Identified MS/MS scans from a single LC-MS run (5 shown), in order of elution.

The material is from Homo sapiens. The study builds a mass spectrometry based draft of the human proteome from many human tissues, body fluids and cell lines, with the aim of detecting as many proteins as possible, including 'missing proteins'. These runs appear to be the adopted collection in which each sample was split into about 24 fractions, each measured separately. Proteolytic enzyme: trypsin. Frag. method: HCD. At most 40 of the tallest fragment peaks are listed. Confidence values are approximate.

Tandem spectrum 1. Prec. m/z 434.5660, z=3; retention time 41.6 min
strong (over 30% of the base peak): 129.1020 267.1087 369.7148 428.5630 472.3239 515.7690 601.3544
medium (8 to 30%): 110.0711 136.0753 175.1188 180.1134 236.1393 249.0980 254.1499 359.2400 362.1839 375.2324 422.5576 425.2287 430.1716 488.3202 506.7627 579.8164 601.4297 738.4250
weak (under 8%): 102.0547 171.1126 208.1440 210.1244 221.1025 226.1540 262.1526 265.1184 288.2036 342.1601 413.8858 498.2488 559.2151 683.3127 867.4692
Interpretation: [Acetyl]-TKYEHELALR (0.99)
PTMs: acetylation on the N-terminus
Calculated monoisotopic mass: 1300.6776 Da
Share of listed intensity explained: 71%
Interpreted peaks: 102.0547 [imm. E] | 110.0711 [imm. H] | 136.0753 [imm. Y] | 175.1188 [y_1] | 249.0980 [internal-EH-H2O] | 254.1499 [b_2-H2O] | 267.1087 [internal-EH] | 288.2036 [y_2] | 342.1601 [b_5-H2O^2] | 359.2400 [y_3] | 369.7148 [y_6^2] | 425.2287 [y_7-H2O^2] | 428.5630 [p-H2O^3] | 430.1716 [internal-YEH] | 472.3239 [y_4] | 506.7627 [y_8-H2O^2] | 515.7690 [y_8^2] | 559.2151 [internal-YEHE] | 579.8164 [y_9^2] | 683.3127 [b_5-H2O] | 738.4250 [y_6] | 867.4692 [y_7]

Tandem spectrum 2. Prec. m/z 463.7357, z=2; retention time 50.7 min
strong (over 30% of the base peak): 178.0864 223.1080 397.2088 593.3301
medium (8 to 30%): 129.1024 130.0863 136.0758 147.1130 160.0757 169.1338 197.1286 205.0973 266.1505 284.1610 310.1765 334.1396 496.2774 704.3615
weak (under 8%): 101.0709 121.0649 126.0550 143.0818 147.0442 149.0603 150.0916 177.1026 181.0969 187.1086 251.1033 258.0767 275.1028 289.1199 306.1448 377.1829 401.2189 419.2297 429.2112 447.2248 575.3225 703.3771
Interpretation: [Acetyl]-YQPVSYK (0.99)
PTMs: acetylation on the N-terminus
Calculated monoisotopic mass: 925.4545 Da
Share of listed intensity explained: 84%
Interpreted peaks: 101.0709 [imm. Q] | 129.1024 [y_1-H2O] | 130.0863 [y_1-NH3] | 136.0758 [imm. Y] | 147.1130 [y_1] | 169.1338 [internal-PV-CO] | 178.0864 [a_1] | 187.1086 [internal-VS] | 197.1286 [internal-PV] | 223.1080 [internal-SY-CO] | 251.1033 [internal-SY] | 266.1505 [internal-PVS-H2O] | 284.1610 [internal-PVS] | 306.1448 [a_2] | 310.1765 [y_2] | 334.1396 [b_2] | 397.2088 [y_3] | 447.2248 [internal-PVSY] | 496.2774 [y_4] | 575.3225 [y_5-H2O] | 593.3301 [y_5] | 703.3771 [y_6-H2O] | 704.3615 [y_6-NH3]

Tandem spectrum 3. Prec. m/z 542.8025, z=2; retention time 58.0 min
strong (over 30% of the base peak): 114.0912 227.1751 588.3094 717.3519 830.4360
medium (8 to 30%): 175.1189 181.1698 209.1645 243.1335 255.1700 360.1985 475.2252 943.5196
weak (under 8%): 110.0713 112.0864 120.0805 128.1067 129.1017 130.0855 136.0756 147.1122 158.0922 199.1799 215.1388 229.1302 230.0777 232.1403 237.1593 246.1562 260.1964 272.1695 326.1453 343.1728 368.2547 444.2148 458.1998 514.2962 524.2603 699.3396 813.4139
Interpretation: [Acetyl]-VILEIDNAR (0.99)
PTMs: acetylation on the N-terminus
Calculated monoisotopic mass: 1083.5924 Da
Share of listed intensity explained: 85%
Interpreted peaks: 112.0864 [imm. R-NH3] | 114.0912 [a_1] | 158.0922 [y_1-NH3] | 175.1189 [y_1] | 215.1388 [internal-LE-CO] | 227.1751 [a_2] | 229.1302 [y_2-NH3] | 230.0777 [internal-DN] | 237.1593 [b_2-H2O] | 243.1335 [internal-LE] | 246.1562 [y_2] | 255.1700 [b_2] | 343.1728 [y_3-NH3] | 360.1985 [y_3] | 368.2547 [b_3] | 458.1998 [y_4-NH3] | 475.2252 [y_4] | 588.3094 [y_5] | 699.3396 [y_6-H2O] | 717.3519 [y_6] | 813.4139 [y_7-NH3] | 830.4360 [y_7] | 943.5196 [y_8]

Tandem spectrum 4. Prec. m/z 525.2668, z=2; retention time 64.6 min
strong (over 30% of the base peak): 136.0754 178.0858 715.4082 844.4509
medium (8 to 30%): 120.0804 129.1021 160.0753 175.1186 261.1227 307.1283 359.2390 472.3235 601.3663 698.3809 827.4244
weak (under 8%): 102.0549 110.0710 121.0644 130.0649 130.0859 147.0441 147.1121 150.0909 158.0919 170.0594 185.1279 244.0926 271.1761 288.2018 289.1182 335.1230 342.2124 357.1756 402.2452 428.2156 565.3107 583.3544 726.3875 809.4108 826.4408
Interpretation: [Acetyl]-YENELALR (0.99)
PTMs: acetylation on the N-terminus
Calculated monoisotopic mass: 1048.5189 Da
Share of listed intensity explained: 81%
Interpreted peaks: 102.0549 [imm. E] | 136.0754 [imm. Y] | 158.0919 [y_1-NH3] | 175.1186 [y_1] | 178.0858 [a_1] | 185.1279 [internal-LA] | 244.0926 [internal-EN] | 271.1761 [y_2-NH3] | 288.2018 [y_2] | 307.1283 [a_2] | 335.1230 [b_2] | 342.2124 [y_3-NH3] | 357.1756 [internal-NEL] | 359.2390 [y_3] | 428.2156 [internal-NELA] | 472.3235 [y_4] | 583.3544 [y_5-H2O] | 601.3663 [y_5] | 698.3809 [y_6-NH3] | 715.4082 [y_6] | 826.4408 [y_7-H2O] | 827.4244 [y_7-NH3] | 844.4509 [y_7]

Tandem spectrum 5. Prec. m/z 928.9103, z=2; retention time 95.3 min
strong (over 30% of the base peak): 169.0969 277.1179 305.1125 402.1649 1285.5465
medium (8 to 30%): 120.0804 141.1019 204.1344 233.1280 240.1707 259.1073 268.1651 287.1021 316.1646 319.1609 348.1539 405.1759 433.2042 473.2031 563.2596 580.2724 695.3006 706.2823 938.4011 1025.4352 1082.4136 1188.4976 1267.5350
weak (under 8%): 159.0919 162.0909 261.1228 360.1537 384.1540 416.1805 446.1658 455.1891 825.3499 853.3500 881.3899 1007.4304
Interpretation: [Acetyl]-DFPAVPYSGWDFNDGK (0.99)
PTMs: acetylation on the N-terminus
Calculated monoisotopic mass: 1855.8053 Da
Share of listed intensity explained: 88%
Interpreted peaks: 120.0804 [imm. F] | 141.1019 [internal-PA-CO] | 159.0919 [imm. W] | 169.0969 [internal-PA] | 204.1344 [y_2] | 233.1280 [internal-PY-CO] | 261.1228 [internal-PY] | 268.1651 [internal-PAV] | 277.1179 [a_2] | 287.1021 [b_2-H2O] | 305.1125 [b_2] | 316.1646 [internal-FPA] | 319.1609 [y_3] | 348.1539 [internal-PYS] | 384.1540 [b_3-H2O] | 402.1649 [b_3] | 405.1759 [internal-PYSG] | 416.1805 [y_4-NH3] | 433.2042 [y_4] | 446.1658 [internal-SGWD] | 455.1891 [b_4-H2O] | 473.2031 [b_4] | 580.2724 [y_5] | 695.3006 [y_6] | 706.2823 [internal-PYSGWD] | 938.4011 [y_8] | 1007.4304 [y_9-H2O] | 1025.4352 [y_9] | 1188.4976 [y_10] | 1267.5350 [y_11-H2O] | 1285.5465 [y_11]